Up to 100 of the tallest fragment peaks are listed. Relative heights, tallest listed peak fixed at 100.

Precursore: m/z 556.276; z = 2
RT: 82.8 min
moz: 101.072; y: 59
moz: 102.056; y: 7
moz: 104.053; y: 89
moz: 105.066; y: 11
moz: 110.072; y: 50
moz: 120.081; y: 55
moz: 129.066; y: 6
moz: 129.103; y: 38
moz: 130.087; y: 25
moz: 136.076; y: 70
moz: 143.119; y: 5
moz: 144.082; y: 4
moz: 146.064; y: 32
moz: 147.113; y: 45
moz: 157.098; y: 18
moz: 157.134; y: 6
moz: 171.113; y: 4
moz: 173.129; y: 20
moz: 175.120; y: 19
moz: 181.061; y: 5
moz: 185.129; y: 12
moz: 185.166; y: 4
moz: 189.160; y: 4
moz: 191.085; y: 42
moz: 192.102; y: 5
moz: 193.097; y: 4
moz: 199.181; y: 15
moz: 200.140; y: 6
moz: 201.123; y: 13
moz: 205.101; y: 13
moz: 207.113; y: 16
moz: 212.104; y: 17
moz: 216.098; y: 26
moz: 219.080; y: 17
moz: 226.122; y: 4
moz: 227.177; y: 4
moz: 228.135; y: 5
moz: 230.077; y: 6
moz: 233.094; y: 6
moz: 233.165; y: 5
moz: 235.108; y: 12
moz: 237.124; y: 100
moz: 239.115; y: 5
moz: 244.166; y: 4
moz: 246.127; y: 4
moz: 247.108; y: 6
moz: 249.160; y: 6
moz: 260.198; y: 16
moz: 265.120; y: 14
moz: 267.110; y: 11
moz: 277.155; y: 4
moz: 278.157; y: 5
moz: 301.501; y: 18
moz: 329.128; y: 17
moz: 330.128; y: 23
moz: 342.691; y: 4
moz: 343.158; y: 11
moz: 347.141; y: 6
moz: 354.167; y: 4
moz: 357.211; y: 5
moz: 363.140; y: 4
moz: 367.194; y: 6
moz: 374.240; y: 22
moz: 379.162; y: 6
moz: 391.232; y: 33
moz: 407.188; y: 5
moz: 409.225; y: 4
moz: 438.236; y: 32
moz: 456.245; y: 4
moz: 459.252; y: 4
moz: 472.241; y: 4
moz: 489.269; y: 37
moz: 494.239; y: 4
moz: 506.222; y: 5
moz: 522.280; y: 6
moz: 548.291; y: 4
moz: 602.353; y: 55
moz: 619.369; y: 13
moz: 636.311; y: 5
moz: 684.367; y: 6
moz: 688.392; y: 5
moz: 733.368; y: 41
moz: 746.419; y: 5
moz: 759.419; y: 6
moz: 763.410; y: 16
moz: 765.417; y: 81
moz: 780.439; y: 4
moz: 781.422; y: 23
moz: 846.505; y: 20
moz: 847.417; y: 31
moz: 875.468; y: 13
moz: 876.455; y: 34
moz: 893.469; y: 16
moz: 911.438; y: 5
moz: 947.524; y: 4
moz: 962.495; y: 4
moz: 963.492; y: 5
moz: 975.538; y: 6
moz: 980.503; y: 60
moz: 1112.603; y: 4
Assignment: MSQYLDNLK (prob. 0.99)
Modifications: none; Chemical formula: C48H78N12O16S; Explained intensity: 50%; Cleavages seen: 8 of 8; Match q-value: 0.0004; Protein match: NADH-cytochrome b5 reductase 3 (A4GALT, A0A8V0YHD4); Organism: Gallus gallus; Observed mass: 1110.537 Da; Order not shown by the fragments: none
What each peak is:
  101.072 immonium Q
  104.053 immonium M
  129.103 y1-18
  130.087 y1-17
  136.076 immonium Y
  147.113 y1
  191.085 a2
  200.140 NL-28 internal
  216.098 SQ internal
  219.080 b2
  228.135 NL internal
  230.077 DN internal
  249.160 YL-28 internal
  260.198 y2
  277.155 YL internal
  329.128 b3-18
  347.141 b3
  357.211 y3-17
  374.240 y3
  379.162 SQY internal
  438.236 y7-18(2+)
  456.245 LDNL internal
  472.241 y4-17
  489.269 y4
  506.222 YLDN internal
  602.353 y5
  765.417 y6
  875.468 y7-18
  876.455 y7-17
  893.469 y7
  962.495 y8-18
  963.492 y8-17
  980.503 y8

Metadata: Digested with trypsin. Fragmentation: HCD; instrument: Q Exactive.